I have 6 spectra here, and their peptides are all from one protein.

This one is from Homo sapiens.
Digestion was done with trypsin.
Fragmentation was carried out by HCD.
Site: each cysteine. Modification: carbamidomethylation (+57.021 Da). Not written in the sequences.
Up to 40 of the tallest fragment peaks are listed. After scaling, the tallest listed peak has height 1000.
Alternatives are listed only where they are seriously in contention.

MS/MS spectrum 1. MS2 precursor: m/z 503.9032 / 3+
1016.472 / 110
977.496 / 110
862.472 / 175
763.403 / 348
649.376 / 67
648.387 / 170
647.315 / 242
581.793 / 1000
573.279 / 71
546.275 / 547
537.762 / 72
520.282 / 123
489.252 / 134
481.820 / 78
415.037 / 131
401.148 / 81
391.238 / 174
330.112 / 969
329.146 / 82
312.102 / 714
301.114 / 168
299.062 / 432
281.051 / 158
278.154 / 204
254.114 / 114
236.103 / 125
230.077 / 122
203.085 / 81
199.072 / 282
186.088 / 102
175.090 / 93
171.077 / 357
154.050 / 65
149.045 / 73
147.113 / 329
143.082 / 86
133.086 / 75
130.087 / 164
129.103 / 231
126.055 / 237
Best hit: ESMANDVDKELMK (0.99)
Peak identities: 147.11 = y1 +K, 278.15 = y2 +M, 391.24 = y3 +L, 520.28 = y4 +E, 763.40 = y6 +DK, 862.47 = y7 +V, 977.50 = y8 +D, 489.25 = y8²⁺, 546.28 = y9²⁺ +N, 581.79 = y10²⁺ +A, 647.32 = y11²⁺ +M, 129.10 = y1-H2O, 130.09 = y1-NH3, 537.76 = y9-NH3²⁺, 573.28 = y10-NH3²⁺, 199.07 = b2-H2O, 330.11 = b3-H2O, 401.15 = b4-H2O, 175.09 = internal-MA-CO, 186.09 = internal-AN, 203.09 = internal-MA, 230.08 = internal-ND, 301.11 = internal-AND, 329.15 = internal-NDV

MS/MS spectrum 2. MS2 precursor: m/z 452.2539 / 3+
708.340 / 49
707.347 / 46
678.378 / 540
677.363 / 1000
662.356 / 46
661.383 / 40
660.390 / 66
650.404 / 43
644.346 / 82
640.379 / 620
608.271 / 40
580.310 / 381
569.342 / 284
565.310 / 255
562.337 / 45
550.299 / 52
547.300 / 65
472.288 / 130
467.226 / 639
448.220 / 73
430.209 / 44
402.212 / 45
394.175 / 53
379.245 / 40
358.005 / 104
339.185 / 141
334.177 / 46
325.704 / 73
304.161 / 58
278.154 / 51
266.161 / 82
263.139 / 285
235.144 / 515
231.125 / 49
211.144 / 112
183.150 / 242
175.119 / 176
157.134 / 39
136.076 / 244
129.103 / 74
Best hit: KHVEALPLYER (0.99)
Peak identities: 175.12 = y1 +R, 304.16 = y2 +E, 467.23 = y3 +Y, 580.31 = y4 +L, 677.36 = y5 +P, 339.19 = y5²⁺, 266.16 = b2 +KH, 565.31 = b5 +VEA, 547.30 = b5-H2O, 660.39 = b6-H2O, 183.15 = internal-LP-CO, 211.14 = internal-LP, 136.08 = imm. Y

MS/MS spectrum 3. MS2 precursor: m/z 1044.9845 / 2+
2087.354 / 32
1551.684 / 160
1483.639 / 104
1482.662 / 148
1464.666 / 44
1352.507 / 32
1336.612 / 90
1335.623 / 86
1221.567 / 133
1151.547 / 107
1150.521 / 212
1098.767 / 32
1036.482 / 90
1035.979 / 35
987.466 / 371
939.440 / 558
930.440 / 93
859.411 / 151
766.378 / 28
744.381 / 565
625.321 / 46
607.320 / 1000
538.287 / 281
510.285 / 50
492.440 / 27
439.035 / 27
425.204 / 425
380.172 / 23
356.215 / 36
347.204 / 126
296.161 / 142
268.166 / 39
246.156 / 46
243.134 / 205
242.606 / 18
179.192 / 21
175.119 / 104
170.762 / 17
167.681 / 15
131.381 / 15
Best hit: (pyro)-QALEISENAYGADHPYTAR (0.99)
Peak identities: 175.12 = y1 +R, 246.16 = y2 +A, 347.20 = y3 +T, 607.32 = y5 +PY, 744.38 = y6 +H, 859.41 = y7 +D, 930.44 = y8 +A, 987.47 = y9 +G, 1150.52 = y10 +Y, 1221.57 = y11 +A, 1464.67 = y13 +EN, 1551.68 = y14 +S, 296.16 = b3 +(pyro)-QAL, 425.20 = b4 +E, 538.29 = b5 +I, 625.32 = b6 +S, 939.44 = b9 +ENA, 1482.66 = b14, 268.17 = a3, 1035.98 = p-H2O²⁺, 1036.48 = p-NH3²⁺, 243.13 = internal-LE

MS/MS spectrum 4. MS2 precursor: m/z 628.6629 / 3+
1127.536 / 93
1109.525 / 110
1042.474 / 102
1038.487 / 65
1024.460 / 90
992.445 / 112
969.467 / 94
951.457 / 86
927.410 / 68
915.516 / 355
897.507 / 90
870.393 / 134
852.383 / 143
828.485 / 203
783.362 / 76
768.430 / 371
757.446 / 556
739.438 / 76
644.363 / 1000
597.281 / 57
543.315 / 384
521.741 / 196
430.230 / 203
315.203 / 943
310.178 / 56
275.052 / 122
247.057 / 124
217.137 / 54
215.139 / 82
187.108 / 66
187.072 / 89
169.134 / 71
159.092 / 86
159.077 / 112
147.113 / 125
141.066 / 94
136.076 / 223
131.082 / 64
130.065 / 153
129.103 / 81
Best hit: LMQHSWSVSALTLDPAK (0.99)
Peak identities: 147.11 = y1 +K, 315.20 = y3 +PA, 430.23 = y4 +D, 543.32 = y5 +L, 644.36 = y6 +T, 757.45 = y7 +L, 828.49 = y8 +A, 915.52 = y9 +S, 597.28 = b5, 783.36 = b6 +W, 870.39 = b7 +S, 969.47 = b8 +V, 1127.54 = b10 +SA, 129.10 = y1-H2O, 739.44 = y7-H2O, 897.51 = y9-H2O, 852.38 = b7-H2O, 951.46 = b8-H2O, 1038.49 = b9-H2O, 1109.53 = b10-H2O, 217.14 = a2, 131.08 = internal-SA-CO, 141.07 = internal-SA-H2O, 159.08 = internal-SA, 187.11 = internal-SV, 215.14 = internal-LT, 159.09 = imm. W

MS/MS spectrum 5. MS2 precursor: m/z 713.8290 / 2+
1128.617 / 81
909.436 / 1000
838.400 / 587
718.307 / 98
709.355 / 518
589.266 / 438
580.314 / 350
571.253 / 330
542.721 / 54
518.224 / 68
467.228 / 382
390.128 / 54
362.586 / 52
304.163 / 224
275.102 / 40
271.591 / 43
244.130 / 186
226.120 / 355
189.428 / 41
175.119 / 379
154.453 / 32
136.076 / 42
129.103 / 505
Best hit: (pyro)-QYDKAEELYER (0.99)
Peak identities: 175.12 = y1 +R, 304.16 = y2 +E, 467.23 = y3 +Y, 580.31 = y4 +L, 709.36 = y5 +E, 838.40 = y6 +E, 909.44 = y7 +A, 275.10 = b2 +(pyro)-QY, 390.13 = b3 +D, 518.22 = b4 +K, 589.27 = b5 +A, 718.31 = b6 +E, 571.25 = b5-H2O, 244.13 = internal-DK, 136.08 = imm. Y

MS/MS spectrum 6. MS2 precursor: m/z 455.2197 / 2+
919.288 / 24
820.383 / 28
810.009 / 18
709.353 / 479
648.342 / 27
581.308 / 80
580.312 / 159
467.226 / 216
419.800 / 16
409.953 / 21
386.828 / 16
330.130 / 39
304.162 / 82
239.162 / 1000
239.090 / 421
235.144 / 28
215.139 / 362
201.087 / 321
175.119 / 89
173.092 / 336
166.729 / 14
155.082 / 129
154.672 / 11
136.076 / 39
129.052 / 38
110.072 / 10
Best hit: AEELYER (0.99)
Peak identities: 175.12 = y1 +R, 304.16 = y2 +E, 467.23 = y3 +Y, 580.31 = y4 +L, 709.35 = y5 +E, 201.09 = b2 +AE, 330.13 = b3 +E, 820.38 = y6-H2O, 173.09 = a2, 136.08 = imm. Y

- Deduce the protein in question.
  Nephrocystin-3 (NPHP3, Q7Z494).

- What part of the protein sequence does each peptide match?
  LMQHSWSVSALTLDPAK (582-598), ESMANDVDKELMK (757-769), QALEISENAYGADHPYTAR (1010-1028), QYDKAEELYER (1150-1160), AEELYER (1154-1160), KHVEALPLYER (1234-1244).

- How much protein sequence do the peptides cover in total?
  71/1330 residues (5%).